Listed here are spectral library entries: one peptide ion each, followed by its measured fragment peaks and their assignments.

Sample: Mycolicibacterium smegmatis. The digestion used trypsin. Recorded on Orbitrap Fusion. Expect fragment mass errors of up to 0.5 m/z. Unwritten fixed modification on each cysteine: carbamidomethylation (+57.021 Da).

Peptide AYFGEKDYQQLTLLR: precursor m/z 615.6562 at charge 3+
120.22:1261 = F immonium / 129.08:3013 / 136.03:6997 = Y immonium / 159.09:1223 / 173.09:1978 / 175.11:3118 = y1 / 187.18:1421 / 201.15:2529 = y3^2+ /
207.14:6768 = a2 / 235.14:1892 = b2 / 240.12:1748 / 262.10:1121 / 271.13:1210 / 287.24:1008 / 288.24:1070 = y2 / 374.17:1227 /
375.23:1432 / 384.23:1223 = y3-NH3 / 401.32:1476 = y3 / 402.21:1342 / 488.33:1230 / 502.30:2834 = y4 / 545.35:4526 / 546.49:1577 /
658.37:1545 / 715.43:10000 / 716.42:4419 / 717.39:1190 / 743.49:1403 = y6 / 744.49:1135 / 806.15:1949 = y13^2+ / 828.57:1737 /
885.50:2971 / 886.52:1305 / 972.63:1342 / 1029.60:2688 / 1030.60:1736 / 1116.63:1997 / 1117.62:1329 / 1149.61:1754 = y9
Posterior probability: 99%

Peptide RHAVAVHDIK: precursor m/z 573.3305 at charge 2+
129.15:2123 = a1 or y1-H2O / 130.08:877 / 147.12:1128 = y1 / 157.09:1508 / 175.15:2775 / 201.19:710 / 230.19:729 / 253.11:1362 /
260.12:2331 = y2 / 269.17:661 / 366.20:1032 / 375.23:1719 = y3 / 376.23:1416 / 385.15:1759 / 386.30:3679 = b7^2+ / 443.82:10000 = b8^2+ /
450.10:1974 / 452.42:963 / 458.97:1329 / 464.30:1274 = b4 / 486.31:2188 / 500.40:1189 = b9^2+ / 516.29:3610 / 535.21:1790 = b5 /
543.26:1890 / 551.79:856 / 564.02:1238 / 606.42:1516 = a6 / 634.57:2725 = b6 / 682.40:819 = y6 / 743.43:1139 = a7 / 758.44:1222 /
759.45:2121 / 760.31:3187 / 761.35:662 / 770.37:2223 / 886.53:2084 = b8 / 887.40:738 = b8 iso1 / 970.47:679 / 989.69:706 = y9
Posterior probability: 99%

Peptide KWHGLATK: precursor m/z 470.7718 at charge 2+
129.14:10000 = y1-H2O / 130.08:4438 / 147.13:3513 = y1 / 159.14:3252 = W immonium / 170.04:1063 / 185.21:2769 / 195.16:2333 / 213.10:861 /
221.19:795 / 226.16:737 / 230.19:1146 = y2-H2O / 248.15:2644 = y2 / 270.24:1306 / 298.20:2004 = b2-NH3 / 308.19:2334 / 313.69:1807 = y6^2+ /
315.25:1355 = b2 / 319.18:1367 = y3 / 323.29:1174 / 324.21:2145 / 372.20:908 / 379.18:3105 / 381.18:752 / 388.94:679 /
398.17:909 / 434.44:903 / 452.27:1309 = b3 / 462.29:1907 / 480.22:1011 / 489.31:3865 = y5 / 490.25:1161 = y5 iso1 / 565.39:749 /
608.41:1808 = y6-H2O / 626.41:6763 = y6 / 627.44:734 = y6 iso1 / 648.33:847 / 711.49:783 / 812.45:2903 = y7 / 813.50:1221 = y7 iso1 / 827.53:720
Posterior probability: 99%

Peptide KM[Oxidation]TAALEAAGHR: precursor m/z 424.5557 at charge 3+
129.14:3826 / 154.99:2517 / 156.38:1708 / 173.08:1307 / 175.14:8228 = y1 / 185.07:2074 = y3^2+ / 195.15:1829 / 212.14:1912 /
220.68:1592 = y4^2+ / 239.10:1428 / 244.12:1500 / 249.12:1213 / 252.15:1814 / 266.09:2529 / 276.10:1592 = b2 / 295.11:1196 = y2-NH3 /
309.18:1577 / 311.78:5278 / 335.80:1602 / 369.26:7231 = y3 / 370.40:1582 = y3 iso1 / 384.15:1544 / 427.16:1992 / 440.21:10000 = y4 /
441.21:2362 = y4 iso1 / 448.31:1963 = b4 or y9^2+ / 455.28:1510 / 494.20:1704 = y5-NH3 / 501.33:1866 / 502.25:1722 / 511.35:8799 = y5 / 512.34:2742 = y5 iso1 /
519.21:5322 = b5 / 520.29:1171 = b5 iso1 / 568.37:1639 / 622.34:1842 / 632.34:3748 = b6 / 633.34:1245 = b6 iso1 / 640.31:5259 = y6 / 641.30:1345 = y6 iso1
Posterior probability: 99%